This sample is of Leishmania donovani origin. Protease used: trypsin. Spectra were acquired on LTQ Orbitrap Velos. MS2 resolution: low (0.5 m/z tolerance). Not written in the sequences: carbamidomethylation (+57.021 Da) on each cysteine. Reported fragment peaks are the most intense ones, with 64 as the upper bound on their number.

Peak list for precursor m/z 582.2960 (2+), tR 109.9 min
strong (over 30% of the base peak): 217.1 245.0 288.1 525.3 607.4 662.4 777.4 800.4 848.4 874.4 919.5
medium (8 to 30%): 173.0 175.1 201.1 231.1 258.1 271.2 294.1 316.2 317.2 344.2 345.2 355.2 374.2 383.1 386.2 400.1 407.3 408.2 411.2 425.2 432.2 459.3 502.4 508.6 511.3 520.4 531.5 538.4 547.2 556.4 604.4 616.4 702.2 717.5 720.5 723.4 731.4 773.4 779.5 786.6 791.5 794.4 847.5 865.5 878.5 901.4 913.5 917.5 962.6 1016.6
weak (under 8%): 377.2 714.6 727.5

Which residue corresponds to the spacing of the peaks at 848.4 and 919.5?
The gap comes to 71.1. The residue that fits is alanine (A), residue mass 71.0.

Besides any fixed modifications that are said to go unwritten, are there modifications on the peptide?
Nope.

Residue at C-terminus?
Lysine (K)

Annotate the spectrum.
217.1 [a(2)], 245.0 [b(2)], 288.1 [a(3)], 316.2 [b(3)], 317.2 [y(3)], 355.2 [b(4)-H2O], 432.2 [y(4)], 502.4 [b(5)], 662.4 [y(6)], 714.6 [b(7)-H2O], 773.4 [y(7)-H2O], 791.5 [y(7)], 847.5 [b(8)], 848.4 [y(8)], 919.5 [y(9)], 1016.6 [y(10)]

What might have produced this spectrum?
1. FPAGEVMDAVK [0.99]